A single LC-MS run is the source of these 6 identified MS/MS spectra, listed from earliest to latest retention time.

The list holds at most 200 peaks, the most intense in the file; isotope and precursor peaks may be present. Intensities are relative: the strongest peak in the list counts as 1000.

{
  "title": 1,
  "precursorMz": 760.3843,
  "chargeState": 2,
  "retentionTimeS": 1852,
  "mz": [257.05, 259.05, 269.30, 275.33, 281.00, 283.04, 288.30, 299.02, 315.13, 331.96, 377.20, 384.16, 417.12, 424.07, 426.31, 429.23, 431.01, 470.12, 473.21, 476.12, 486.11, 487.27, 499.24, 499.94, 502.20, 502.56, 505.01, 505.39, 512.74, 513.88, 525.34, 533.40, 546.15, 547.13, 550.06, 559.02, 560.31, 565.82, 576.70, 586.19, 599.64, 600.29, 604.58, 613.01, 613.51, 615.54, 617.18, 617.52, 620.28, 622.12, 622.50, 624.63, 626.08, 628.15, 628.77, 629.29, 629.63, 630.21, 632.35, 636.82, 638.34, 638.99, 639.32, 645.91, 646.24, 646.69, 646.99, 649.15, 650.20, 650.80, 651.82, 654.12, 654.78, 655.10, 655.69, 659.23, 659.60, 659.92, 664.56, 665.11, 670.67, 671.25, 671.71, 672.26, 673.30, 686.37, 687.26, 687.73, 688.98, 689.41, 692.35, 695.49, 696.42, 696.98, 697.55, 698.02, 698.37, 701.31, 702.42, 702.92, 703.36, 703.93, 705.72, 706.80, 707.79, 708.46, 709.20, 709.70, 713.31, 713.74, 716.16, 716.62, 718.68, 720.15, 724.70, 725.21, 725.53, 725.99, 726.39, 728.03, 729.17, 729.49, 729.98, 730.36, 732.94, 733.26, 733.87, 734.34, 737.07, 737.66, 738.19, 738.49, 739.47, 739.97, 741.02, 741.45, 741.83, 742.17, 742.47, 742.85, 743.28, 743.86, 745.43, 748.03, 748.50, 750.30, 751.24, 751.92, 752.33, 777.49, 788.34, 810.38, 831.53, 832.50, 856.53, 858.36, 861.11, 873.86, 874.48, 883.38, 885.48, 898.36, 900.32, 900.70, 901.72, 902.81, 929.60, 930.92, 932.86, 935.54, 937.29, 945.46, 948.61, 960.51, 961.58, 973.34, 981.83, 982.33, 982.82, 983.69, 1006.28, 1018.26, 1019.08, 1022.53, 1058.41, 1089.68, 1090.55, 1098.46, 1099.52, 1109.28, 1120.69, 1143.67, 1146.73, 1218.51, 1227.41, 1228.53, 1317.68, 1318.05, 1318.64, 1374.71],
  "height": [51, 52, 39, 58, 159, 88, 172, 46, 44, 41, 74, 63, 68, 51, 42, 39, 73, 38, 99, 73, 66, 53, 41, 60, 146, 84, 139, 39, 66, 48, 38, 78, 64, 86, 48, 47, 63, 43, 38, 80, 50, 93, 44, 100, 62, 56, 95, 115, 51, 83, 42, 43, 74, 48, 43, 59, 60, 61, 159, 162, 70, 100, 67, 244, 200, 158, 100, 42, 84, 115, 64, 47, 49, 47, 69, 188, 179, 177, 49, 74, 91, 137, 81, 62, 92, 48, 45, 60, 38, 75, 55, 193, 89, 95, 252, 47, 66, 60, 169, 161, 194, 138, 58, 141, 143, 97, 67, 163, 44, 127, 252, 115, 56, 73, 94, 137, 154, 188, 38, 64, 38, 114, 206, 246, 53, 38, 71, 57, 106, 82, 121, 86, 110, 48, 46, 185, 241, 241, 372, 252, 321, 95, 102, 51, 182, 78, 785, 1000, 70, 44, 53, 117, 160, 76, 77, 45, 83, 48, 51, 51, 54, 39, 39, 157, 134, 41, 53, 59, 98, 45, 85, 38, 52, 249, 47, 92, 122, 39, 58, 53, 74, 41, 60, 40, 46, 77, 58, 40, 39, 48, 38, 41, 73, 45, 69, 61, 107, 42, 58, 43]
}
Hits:
  TTGNGEETLDNLKK (confident, 99%)
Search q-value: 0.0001
Annotated peaks: y4 = 502.20 | b6 = 560.31 | y5-NH3 = 600.29 | y5 = 617.18 | y12^2 = 659.23 | b7-H2O = 671.25 | y6 = 730.36 | prec-H2O^2 = 751.24 | y7 = 831.53 | y7+i = 832.50 | y8 = 960.51 | y8+i = 961.58 | y12 = 1317.68

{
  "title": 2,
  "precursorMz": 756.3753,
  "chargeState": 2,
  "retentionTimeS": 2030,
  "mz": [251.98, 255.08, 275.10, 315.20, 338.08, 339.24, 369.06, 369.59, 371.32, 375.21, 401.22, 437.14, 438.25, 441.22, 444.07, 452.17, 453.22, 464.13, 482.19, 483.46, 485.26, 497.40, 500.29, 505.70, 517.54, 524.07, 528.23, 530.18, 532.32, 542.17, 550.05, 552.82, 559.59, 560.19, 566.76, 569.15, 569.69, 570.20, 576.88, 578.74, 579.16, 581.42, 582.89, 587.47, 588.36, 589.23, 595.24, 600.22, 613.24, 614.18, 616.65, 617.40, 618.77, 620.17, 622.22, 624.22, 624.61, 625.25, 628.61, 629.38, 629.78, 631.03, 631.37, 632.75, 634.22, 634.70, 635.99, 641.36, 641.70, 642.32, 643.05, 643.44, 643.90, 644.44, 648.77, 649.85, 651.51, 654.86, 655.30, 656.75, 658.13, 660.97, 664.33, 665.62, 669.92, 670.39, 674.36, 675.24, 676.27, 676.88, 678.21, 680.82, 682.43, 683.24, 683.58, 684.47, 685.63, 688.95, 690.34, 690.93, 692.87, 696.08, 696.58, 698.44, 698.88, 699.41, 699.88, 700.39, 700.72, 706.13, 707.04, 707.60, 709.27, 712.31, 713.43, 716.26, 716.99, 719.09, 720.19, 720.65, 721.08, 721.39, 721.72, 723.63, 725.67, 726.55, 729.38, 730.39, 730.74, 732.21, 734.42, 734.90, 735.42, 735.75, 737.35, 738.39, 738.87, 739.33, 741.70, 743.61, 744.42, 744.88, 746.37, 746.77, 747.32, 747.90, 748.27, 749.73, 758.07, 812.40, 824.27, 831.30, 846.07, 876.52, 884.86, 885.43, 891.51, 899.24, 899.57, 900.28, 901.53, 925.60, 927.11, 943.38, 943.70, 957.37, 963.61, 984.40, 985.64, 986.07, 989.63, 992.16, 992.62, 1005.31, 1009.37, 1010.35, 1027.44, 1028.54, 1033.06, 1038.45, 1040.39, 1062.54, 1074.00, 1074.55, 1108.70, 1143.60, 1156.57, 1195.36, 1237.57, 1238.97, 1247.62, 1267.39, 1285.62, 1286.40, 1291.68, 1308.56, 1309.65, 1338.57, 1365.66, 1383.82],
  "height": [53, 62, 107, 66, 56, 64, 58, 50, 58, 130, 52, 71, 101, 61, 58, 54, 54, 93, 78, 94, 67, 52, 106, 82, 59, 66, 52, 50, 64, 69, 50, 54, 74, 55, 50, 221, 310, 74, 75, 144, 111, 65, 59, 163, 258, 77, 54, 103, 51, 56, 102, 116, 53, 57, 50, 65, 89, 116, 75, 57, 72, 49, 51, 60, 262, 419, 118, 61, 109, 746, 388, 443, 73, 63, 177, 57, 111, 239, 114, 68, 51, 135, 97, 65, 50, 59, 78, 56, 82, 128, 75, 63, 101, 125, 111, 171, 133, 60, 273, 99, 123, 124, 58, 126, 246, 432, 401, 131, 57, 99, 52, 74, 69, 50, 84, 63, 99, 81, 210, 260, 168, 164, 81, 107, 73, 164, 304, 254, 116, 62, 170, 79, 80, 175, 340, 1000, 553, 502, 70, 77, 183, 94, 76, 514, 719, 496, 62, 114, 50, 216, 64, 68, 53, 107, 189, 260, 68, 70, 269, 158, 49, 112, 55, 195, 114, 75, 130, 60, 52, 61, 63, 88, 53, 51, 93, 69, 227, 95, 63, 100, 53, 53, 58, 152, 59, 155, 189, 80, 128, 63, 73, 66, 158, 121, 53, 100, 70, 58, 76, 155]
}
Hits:
  LLEEQSKDMYAGK (confident, 99%)
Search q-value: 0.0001
Annotated peaks: y3 = 275.10 | y4 = 438.25 | b4 = 485.26 | y5 = 569.15 | b5 = 613.24 | b6-H2O = 682.43 | y6 = 684.47 | y12^2 = 699.88 | prec-H2O^2 = 747.32 | y7 = 812.40 | y8 = 899.57 | b8 = 943.38 | y9 = 1027.44 | y9+i = 1028.54 | b9 = 1074.55 | y10 = 1156.57 | b10 = 1237.57 | y11 = 1285.62 | b11-NH3 = 1291.68 | b11 = 1308.56 | b11+i = 1309.65 | b12 = 1365.66

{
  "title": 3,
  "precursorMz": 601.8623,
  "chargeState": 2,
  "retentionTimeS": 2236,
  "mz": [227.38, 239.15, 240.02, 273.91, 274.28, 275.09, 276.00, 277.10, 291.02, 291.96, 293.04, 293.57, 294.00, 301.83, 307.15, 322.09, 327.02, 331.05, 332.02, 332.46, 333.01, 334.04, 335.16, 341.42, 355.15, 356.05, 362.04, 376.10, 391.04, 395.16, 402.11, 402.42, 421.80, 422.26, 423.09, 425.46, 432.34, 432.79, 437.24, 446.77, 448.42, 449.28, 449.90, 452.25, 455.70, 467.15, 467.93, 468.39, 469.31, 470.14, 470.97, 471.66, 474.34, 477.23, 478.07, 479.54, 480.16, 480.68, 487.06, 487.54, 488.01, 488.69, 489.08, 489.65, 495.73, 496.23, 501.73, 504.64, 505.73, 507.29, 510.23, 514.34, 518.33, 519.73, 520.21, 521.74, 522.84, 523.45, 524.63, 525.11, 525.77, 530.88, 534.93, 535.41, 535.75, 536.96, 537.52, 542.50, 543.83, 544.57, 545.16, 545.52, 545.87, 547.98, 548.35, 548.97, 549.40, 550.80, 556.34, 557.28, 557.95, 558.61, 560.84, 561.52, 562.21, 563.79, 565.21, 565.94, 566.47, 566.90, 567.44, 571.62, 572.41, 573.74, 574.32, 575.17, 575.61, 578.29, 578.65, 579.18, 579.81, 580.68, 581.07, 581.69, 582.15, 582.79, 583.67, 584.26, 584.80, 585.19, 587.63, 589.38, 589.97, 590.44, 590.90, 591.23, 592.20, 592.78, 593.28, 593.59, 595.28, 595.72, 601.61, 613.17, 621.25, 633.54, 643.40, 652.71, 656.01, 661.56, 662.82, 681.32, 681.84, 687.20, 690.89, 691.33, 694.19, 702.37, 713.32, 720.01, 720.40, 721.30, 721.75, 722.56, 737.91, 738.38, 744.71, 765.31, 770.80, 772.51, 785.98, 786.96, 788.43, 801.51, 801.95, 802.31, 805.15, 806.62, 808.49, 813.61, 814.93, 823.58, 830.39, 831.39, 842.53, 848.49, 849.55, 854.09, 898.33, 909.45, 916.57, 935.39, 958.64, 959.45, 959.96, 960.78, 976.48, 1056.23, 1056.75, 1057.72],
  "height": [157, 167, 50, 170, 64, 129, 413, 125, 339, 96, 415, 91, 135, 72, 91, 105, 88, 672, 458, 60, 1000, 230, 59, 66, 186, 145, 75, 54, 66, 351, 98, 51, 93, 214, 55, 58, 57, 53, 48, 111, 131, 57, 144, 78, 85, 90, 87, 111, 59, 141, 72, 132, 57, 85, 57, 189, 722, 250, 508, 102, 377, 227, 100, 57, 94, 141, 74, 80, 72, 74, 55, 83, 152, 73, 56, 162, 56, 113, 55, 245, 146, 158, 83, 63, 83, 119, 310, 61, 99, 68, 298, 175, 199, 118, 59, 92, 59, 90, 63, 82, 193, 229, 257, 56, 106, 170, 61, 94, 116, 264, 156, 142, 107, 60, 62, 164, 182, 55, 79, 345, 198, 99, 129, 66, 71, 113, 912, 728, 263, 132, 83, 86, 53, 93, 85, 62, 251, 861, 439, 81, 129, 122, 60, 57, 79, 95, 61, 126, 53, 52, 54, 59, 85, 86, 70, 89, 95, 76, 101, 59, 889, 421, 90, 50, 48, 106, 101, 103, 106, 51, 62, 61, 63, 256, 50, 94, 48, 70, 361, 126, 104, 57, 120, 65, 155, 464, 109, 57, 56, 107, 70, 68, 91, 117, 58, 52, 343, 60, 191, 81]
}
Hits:
  ILQKPIDTFK (confident, 99%)
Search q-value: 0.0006
Annotated peaks: b3 = 355.15 | y3 = 395.16 | y4 = 510.23 | prec-H2O^2 = 592.78 | y6-H2O = 702.37 | y6 = 720.40 | y6+i = 721.30 | b7 = 808.49 | y7 = 848.49 | y7+i = 849.55 | b8 = 909.45 | y8 = 976.48

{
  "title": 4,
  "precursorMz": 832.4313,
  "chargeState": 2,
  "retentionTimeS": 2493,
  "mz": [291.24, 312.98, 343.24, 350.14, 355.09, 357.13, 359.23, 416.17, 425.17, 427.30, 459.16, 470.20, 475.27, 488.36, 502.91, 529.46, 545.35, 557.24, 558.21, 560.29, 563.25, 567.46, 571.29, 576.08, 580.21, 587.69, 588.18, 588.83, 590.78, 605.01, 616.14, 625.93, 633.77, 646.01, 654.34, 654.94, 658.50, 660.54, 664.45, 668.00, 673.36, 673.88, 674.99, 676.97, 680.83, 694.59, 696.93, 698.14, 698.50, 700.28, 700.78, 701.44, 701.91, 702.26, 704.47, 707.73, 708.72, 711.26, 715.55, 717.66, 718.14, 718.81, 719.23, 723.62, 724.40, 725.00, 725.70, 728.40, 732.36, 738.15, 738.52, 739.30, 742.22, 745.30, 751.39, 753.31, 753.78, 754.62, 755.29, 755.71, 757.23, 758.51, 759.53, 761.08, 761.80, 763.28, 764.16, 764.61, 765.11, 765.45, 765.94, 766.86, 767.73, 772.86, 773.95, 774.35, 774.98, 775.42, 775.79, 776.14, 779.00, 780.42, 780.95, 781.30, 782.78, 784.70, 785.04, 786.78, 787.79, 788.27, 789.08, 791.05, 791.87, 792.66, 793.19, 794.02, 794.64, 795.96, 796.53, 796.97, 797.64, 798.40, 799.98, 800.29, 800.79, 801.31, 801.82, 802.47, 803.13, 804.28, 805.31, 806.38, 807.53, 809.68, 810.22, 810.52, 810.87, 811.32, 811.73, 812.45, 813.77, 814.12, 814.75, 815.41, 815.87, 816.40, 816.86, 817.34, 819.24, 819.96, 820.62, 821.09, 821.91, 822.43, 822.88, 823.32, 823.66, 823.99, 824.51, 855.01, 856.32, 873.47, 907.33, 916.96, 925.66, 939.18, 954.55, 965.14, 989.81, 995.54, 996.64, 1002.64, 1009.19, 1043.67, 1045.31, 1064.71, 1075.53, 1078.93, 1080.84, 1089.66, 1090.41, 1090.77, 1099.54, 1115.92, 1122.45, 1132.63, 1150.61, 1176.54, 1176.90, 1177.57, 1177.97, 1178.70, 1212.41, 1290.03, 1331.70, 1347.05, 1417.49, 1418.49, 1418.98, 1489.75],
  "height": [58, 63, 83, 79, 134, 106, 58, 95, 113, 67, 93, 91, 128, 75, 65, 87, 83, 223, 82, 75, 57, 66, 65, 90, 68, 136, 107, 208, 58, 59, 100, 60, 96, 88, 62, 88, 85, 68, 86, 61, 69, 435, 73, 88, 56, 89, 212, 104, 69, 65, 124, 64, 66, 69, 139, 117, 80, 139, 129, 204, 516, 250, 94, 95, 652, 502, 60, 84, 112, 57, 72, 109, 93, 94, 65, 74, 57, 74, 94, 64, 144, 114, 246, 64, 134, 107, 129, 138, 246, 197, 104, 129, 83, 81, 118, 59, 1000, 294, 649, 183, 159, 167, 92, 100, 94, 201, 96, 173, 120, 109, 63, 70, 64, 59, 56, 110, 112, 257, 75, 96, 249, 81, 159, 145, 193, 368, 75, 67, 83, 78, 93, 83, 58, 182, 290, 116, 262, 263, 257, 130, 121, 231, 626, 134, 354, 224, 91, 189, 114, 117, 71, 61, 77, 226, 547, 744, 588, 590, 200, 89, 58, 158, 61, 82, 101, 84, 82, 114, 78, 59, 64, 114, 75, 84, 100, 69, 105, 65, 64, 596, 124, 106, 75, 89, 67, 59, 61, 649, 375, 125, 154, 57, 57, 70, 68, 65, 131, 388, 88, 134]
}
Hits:
  DTTGLSSENTELKLR (confident, 99%)
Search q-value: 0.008
Annotated peaks: b4-H2O = 357.13 | y3 = 416.17 | b5-H2O = 470.20 | b5 = 488.36 | y4 = 529.46 | b6-H2O = 557.24 | b6-H2O+i = 558.21 | y5 = 658.50 | y12^2 = 673.88 | y13^2 = 724.40 | y6 = 759.53 | y14^2 = 774.98 | prec-H2O^2 = 823.32 | y7 = 873.47 | y8 = 1002.64 | y9 = 1089.66 | y10 = 1176.54 | b14 = 1489.75

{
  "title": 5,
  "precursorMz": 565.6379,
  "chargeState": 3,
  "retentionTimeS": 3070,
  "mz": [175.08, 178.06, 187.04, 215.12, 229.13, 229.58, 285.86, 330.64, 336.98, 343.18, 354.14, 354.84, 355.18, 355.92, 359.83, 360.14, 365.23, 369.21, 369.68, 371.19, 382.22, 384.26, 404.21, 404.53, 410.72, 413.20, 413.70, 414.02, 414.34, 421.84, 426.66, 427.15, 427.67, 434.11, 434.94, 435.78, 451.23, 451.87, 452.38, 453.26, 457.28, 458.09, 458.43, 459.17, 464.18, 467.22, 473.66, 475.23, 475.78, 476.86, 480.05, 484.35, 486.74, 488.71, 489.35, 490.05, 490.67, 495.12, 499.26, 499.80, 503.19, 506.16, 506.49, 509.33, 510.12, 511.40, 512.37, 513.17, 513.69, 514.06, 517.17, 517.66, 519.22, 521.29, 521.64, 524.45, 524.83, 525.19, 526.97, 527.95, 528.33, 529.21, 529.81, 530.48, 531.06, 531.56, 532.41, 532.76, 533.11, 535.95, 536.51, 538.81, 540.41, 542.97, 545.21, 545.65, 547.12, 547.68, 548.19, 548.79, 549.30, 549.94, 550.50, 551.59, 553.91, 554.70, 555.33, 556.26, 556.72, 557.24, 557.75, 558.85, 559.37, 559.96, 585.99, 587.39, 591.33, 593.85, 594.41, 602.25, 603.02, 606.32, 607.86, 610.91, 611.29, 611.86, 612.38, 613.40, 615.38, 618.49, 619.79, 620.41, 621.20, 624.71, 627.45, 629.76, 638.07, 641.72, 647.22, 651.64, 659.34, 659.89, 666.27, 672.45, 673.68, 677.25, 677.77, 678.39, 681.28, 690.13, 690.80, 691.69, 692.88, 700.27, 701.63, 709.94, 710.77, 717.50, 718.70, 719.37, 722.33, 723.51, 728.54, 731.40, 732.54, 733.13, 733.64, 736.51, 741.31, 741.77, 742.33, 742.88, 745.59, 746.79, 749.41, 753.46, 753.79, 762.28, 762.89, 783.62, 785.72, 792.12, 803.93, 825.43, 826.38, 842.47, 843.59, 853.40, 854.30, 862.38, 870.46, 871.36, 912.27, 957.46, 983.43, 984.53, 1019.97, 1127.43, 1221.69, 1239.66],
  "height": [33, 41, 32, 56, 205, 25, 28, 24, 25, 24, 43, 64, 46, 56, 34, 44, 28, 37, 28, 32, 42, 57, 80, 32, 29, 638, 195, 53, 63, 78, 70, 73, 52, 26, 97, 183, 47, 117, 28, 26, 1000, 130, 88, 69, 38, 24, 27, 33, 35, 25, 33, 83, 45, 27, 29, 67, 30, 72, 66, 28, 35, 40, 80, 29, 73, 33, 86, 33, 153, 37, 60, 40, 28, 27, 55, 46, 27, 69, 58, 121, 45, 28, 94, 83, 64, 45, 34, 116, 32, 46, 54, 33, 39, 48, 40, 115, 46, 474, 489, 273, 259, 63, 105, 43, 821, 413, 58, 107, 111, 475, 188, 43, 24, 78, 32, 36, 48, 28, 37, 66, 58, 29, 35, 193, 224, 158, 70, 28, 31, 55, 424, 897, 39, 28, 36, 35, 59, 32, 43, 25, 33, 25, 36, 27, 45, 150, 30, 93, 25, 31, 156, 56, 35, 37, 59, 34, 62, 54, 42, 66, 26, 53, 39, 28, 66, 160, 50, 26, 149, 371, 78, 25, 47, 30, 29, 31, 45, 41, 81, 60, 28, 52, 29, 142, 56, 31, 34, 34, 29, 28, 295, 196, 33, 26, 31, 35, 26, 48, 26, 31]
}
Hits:
  NGSTLHLFPSALPGGAR (confident, 98%)
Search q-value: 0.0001
Annotated peaks: y1 = 175.08 | y2-NH3 or y5^2 = 229.13 | y9^2 = 413.20 | b8^2 = 435.78 | y5 = 457.28 | y5+i = 458.09 | b9^2 = 484.35 | b10^2 or y16^3 = 527.95 | b12-H2O^2 = 610.91 | b12^2 = 619.79 | y15^2 = 762.89 | y9 = 825.43 | y9+i = 826.38 | b8 = 870.46 | b8+i = 871.36

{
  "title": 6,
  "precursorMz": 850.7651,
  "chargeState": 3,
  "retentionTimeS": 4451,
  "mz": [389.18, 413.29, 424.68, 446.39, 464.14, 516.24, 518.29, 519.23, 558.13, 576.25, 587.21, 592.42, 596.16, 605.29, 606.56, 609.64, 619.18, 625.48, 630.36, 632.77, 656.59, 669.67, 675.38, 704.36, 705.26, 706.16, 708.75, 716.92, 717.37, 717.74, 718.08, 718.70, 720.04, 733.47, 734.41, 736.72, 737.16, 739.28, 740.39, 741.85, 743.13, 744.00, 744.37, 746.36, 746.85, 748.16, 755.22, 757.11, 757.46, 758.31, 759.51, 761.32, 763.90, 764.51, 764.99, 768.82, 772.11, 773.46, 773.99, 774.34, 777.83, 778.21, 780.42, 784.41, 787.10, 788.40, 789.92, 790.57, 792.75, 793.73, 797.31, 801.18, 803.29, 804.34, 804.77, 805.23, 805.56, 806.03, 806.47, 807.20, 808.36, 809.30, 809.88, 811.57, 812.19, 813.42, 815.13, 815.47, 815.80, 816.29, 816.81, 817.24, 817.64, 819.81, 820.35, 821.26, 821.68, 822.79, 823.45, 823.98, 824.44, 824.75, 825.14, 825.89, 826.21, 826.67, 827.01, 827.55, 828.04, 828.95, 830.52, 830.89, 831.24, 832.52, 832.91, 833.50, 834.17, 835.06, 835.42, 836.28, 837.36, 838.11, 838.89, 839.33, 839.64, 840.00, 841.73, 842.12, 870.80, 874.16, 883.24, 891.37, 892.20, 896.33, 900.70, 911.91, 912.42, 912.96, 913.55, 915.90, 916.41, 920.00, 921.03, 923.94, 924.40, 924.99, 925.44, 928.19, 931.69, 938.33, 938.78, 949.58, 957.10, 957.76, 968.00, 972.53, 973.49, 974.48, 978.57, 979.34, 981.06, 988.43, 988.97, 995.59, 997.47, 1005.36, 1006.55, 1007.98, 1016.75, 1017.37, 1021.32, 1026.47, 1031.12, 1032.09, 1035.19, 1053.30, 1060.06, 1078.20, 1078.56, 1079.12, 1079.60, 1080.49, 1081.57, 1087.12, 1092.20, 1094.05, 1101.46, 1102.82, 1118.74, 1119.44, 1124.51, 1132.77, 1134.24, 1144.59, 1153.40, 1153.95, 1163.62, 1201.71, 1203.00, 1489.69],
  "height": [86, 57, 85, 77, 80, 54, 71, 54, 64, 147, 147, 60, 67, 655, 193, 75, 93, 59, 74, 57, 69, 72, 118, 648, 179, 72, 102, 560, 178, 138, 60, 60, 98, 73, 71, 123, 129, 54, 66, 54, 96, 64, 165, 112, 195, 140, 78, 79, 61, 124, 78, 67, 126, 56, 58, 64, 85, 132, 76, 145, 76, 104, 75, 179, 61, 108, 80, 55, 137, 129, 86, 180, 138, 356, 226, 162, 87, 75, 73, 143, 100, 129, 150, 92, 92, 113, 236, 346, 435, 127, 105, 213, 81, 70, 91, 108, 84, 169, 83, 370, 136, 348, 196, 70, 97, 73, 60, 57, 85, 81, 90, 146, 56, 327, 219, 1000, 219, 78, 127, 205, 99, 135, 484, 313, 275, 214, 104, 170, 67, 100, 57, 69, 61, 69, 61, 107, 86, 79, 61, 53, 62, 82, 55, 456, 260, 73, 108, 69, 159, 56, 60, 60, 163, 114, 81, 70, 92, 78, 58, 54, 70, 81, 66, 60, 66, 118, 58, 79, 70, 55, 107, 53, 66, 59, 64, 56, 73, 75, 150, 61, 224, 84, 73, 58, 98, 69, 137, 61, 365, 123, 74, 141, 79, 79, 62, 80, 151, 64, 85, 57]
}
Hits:
  LMDESDISNLPYLQNIVSETLR (confident, 99%)
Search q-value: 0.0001
Annotated peaks: y3 = 389.18 | y4 = 518.29 | b5 = 576.25 | y5 = 605.29 | y6 = 704.36 | y6+i = 705.26 | y12^2 = 716.92 | b13^2 = 746.36 | y13^2 = 773.46 | b7 = 804.34 | y14^2 = 830.52 | y15^2 = 874.16 | b8 = 891.37 | b16^2 = 923.94 | y8 = 931.69 | b17^2 = 973.49 | b9-NH3 or y17^2 = 988.43 | b9 = 1005.36 | b9+i = 1006.55 | b10-NH3 = 1101.46

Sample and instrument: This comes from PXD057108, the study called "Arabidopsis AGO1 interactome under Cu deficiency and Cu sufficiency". The origin of the sample is Arabidopsis thaliana. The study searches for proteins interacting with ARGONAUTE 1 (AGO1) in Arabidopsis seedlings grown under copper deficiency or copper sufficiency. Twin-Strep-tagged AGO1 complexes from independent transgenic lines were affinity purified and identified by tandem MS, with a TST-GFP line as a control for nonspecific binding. The sample: strain: Col-0; material: seedlings; time: 12 days growth; extract: Strep-Tactin affinity purification of TST-AGO1 complexes. Protease: trypsin. MS instrument: Orbitrap Fusion | fragmentation: CID. The fragment scans are low resolution (about ±0.5 m/z).